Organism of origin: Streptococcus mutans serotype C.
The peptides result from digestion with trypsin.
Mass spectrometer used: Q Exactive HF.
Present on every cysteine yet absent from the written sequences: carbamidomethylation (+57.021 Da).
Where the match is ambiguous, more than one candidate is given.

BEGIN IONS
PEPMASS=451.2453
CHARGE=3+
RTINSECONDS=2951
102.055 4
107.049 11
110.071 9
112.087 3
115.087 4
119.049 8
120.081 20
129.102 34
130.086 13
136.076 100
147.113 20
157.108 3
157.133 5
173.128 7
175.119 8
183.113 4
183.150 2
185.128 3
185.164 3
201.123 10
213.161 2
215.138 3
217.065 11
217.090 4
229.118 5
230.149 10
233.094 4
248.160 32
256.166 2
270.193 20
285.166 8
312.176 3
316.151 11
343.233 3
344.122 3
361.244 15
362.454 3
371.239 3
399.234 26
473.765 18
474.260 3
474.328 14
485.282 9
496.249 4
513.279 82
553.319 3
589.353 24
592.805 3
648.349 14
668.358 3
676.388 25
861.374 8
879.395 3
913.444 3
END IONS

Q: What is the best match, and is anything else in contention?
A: RLENYSDLLTK 99%

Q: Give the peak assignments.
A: 102.055 -> immonium E; 112.087 -> immonium R-NH3; 129.102 -> y1-H2O; 130.086 -> y1-NH3; 136.076 -> immonium Y; 147.113 -> y1; 201.123 -> internal DL-CO; 215.138 -> internal LT; 229.118 -> internal DL; 230.149 -> y2-H2O; 248.160 -> y2; 270.193 -> b2; 316.151 -> internal SDL; 343.233 -> y3-H2O; 361.244 -> y3; 371.239 -> a3; 399.234 -> b3; 474.328 -> y4; 485.282 -> a4; 496.249 -> b8++; 513.279 -> b4; 589.353 -> y5; 676.388 -> y6; 861.374 -> b7-NH3

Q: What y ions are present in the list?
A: y1, y2, y3, y4, y5 and y6.

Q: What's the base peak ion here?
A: The ion immonium Y accounts for m/z 136.076: the immonium ion of tyrosine.